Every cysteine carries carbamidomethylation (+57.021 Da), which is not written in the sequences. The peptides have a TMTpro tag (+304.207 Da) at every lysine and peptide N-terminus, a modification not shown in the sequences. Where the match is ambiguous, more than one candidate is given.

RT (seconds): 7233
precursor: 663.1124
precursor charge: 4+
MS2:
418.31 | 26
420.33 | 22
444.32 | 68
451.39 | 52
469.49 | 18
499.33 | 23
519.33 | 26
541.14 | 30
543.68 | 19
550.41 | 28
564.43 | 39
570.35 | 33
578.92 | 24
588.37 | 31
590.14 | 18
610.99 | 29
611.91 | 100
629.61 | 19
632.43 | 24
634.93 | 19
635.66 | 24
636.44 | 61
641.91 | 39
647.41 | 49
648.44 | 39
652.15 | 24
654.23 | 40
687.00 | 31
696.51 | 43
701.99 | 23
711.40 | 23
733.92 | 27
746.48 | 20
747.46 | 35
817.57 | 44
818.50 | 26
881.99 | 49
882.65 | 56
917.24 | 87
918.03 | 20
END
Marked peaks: y(1) 451.39 | b(2) 519.33 | y(11)+++ 541.14 | y(6)++ 550.41 | y(2) 564.43 | y(7)++ 578.92 | y(13)+++ 611.91 | b(9)++ 629.61 | b(3) 632.43 | y(14)+++ 635.66 | y(16)+++ 711.40 | b(17)+++ 733.92 | b(4) 746.48 | b(11)++ 747.46 | b(5) 817.57 | b(5) isotope 818.50 | b(14)++ 881.99 | y(13)++ 917.24
Possible peptides: {"VDINAPDVEVHGPDWHLK": "confident"}
Modified residues: only the fixed ones
Chemical formula: C108[13C]14H187N27[15N]4O34
Monoisotopic mass: 2648.4208 Da
Explained intensity: 48%
Cleavages seen: 11 of 17
Protein: Neuroblast differentiation-associated protein AHNAK (AHNAK, Q09666)
Residues: 1492-1509
Species: Homo sapiens
Precursor neutral mass: 2648.420 Da
Residues the ladder does not order: V1-D2, P6-D7, V8-E9, V10-H11, P13-D14, W15-H16

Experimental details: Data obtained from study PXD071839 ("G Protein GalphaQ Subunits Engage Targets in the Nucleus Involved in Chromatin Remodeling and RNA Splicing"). Derived from Homo sapiens. Sample conditions: strain: HEK293A; material: cells; extract: streptavidin pulldown of biotinylated proteins; multiplexed conditions: Galphaq(Q209L)-TurboID, Galphaq(wild type)-TurboID, TurboID-CaaX control. Digestion: trypsin. These are CID spectra acquired on Orbitrap Fusion. Fragments were measured at unit resolution, so match them within 0.5 m/z.